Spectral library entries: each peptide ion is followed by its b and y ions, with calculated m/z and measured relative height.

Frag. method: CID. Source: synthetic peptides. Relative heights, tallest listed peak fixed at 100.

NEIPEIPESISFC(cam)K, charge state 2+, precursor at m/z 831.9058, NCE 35
244.093 : 3 (b2+),
357.177 : 27 (b3+),
454.212 : 1 (y3+),
541.244 : 5 (y4+),
583.272 : 2 (b5+),
654.328 : 30 (y5+),
696.356 : 18 (b6+),
710.363 : 21 (y12++),
741.360 : 1 (y6+),
967.455 : 42 (y8+),
1080.539 : 4 (y9+),
1122.568 : 3 (b10+),
1209.582 : 2 (y10+),
1306.635 : 100 (y11+),
1419.719 : 2 (y12+)

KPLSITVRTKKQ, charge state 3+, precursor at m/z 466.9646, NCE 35
147.076 : 3 (y1+),
275.171 : 3 (y2+),
430.769 : 1 (y7++),
448.290 : 1 (b8++),
487.311 : 1 (y8++),
498.814 : 2 (b9++),
530.827 : 9 (y9++),
562.861 : 13 (b10++),
587.369 : 12 (y10++),
626.909 : 37 (b11++),
635.896 : 100 (y11++),
660.415 : 3 (y5+),
860.531 : 1 (y7+),
996.620 : 3 (b9+),
1060.647 : 1 (y9+)

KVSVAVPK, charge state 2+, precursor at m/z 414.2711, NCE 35
147.113 : 4 (y1+),
228.171 : 7 (b2+),
244.166 : 56 (y2+),
343.234 : 4 (y3+),
485.308 : 3 (b5+),
513.340 : 5 (y5+),
584.377 : 52 (b6+),
600.372 : 100 (y6+),
681.429 : 6 (b7+),
699.440 : 89 (y7+)

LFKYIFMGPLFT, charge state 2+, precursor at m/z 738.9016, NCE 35
261.160 : 2 (b2+),
267.134 : 4 (y2+),
389.255 : 4 (b3+),
477.271 : 5 (y4+),
534.292 : 32 (y5+),
549.296 : 2 (b9++),
552.318 : 13 (b4+),
605.838 : 5 (b10++),
608.825 : 4 (y10++),
665.333 : 100 (y6+),
679.372 : 20 (b11++),
682.360 : 5 (y11++),
812.401 : 78 (y7+),
925.485 : 8 (y8+),
943.511 : 61 (b7+),
1000.532 : 8 (b8+),
1088.548 : 17 (y9+),
1097.585 : 2 (b9+),
1210.669 : 19 (b10+),
1216.643 : 8 (y10+),
1357.738 : 1 (b11+)

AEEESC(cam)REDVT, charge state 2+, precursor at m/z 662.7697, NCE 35
201.087 : 11 (b2+),
330.130 : 14 (b3+),
390.171 : 3 (y6++),
433.687 : 8 (y7++),
459.172 : 22 (b4+),
498.209 : 2 (y8++),
546.204 : 15 (b5+),
553.706 : 31 (b9++),
562.730 : 55 (y9++),
603.241 : 31 (b10++),
619.305 : 37 (y5+),
627.251 : 8 (y10++),
706.235 : 8 (b6+),
779.335 : 48 (y6+),
862.336 : 3 (b7+),
866.367 : 100 (y7+),
995.410 : 53 (y8+),
1106.406 : 6 (b9+),
1124.452 : 44 (y9+)

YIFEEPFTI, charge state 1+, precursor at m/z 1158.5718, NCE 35
424.223 : 3 (b3+),
477.271 : 98 (y4+),
553.266 : 9 (b4+),
606.313 : 13 (y5+),
682.308 : 54 (b5+),
735.356 : 9 (y6+),
779.361 : 8 (b6+),
882.424 : 20 (y7+),
926.429 : 39 (b7+),
1027.477 : 100 (b8+)